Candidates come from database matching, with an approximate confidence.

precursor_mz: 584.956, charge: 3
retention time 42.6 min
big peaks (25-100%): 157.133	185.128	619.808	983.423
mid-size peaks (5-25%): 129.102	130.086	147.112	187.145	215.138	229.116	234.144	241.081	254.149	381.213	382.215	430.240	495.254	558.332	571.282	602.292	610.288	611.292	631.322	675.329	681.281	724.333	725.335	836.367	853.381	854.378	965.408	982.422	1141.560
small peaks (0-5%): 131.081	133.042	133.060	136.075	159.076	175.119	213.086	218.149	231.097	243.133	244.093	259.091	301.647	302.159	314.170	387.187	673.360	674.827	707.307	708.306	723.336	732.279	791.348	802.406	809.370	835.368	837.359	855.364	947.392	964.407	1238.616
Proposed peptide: GTLDQPPNQEDKPGTR [0.99]
Chemical formula: C72H117N23O28
Calculated mass: 1751.8438 Da
Bond coverage: 9 of 15
Source protein: CRACD like (CRACDL, A0A1D5Q703)
Location: 935-950
Taxon: Macaca mulatta
Measured neutral mass: 1751.846 Da
Residues whose order the peaks leave open: G1-T2, L3-D4, P7-Q9, P13-T15
Fragment assignments: 175.119 [y1] | 430.240 [y4] | 558.332 [y5] | 673.360 [y6] | 802.406 [y7] | 1141.560 [y10] | 571.282 [y10++] | 1238.616 [y11] | 619.808 [y11++] | 159.076 [b2] | 387.187 [b4] | 611.292 [y11-NH3++] | 674.827 [y12-H2O++] | 675.329 [y12-NH3++] | 254.149 [b3-H2O] | 131.081 [a2] | 681.281 [internal-PPNQED]

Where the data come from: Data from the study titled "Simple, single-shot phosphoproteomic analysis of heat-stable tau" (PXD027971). Organisms in this study: Macaca mulatta and Rattus norvegicus. Recorded for this sample: material: dorsolateral prefrontal cortex; time: 25.3 years of age; age group: aged; extract: heat-stable fraction, total lysate (unenriched). The enzyme used for digestion was trypsin. Acquisition instrument: Q Exactive.